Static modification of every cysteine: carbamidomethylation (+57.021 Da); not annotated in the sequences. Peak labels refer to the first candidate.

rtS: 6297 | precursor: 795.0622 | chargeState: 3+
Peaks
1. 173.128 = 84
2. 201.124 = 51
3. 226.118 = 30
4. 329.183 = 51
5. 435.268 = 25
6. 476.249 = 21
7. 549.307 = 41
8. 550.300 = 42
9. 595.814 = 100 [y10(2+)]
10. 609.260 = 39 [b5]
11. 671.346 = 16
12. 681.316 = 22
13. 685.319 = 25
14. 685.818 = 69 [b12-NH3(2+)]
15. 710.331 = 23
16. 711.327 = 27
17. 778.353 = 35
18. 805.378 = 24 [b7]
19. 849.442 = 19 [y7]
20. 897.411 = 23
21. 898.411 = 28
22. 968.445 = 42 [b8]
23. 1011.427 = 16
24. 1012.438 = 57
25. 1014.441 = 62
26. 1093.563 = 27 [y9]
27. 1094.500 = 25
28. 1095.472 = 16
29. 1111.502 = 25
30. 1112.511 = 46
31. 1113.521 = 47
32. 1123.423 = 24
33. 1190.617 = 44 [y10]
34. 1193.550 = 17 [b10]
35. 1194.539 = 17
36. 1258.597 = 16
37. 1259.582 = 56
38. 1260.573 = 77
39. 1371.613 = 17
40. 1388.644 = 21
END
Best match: DVQHEPVYPQPPFTFSELPR (prob. 90%)
Mods: none
Calculated mass: 2382.1644 Da
Precursor error: +0.1 ppm
Intensity explained: 26%
Bond coverage: 6 of 19
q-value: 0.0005
From protein: DNA polymerase alpha subunit B (Pola2, G3IIW2)
Protein positions: 428-447
Taxon: Cricetulus griseus
Measured neutral mass: 2382.165 Da
Order not shown by the fragments: D1-E5, P6-V7, P9-Q10, P12-F13, T14-R20

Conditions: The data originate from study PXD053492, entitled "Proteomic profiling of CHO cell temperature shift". The sample comes from Cricetulus griseus. Experimental condition: strain: CHO-K1 (monoclonal antibody producing); material: cells; medium: SFM-II; treatment: 37 °C (no shift). Enzyme: trypsin. Data were collected with HCD fragmentation on Orbitrap Eclipse.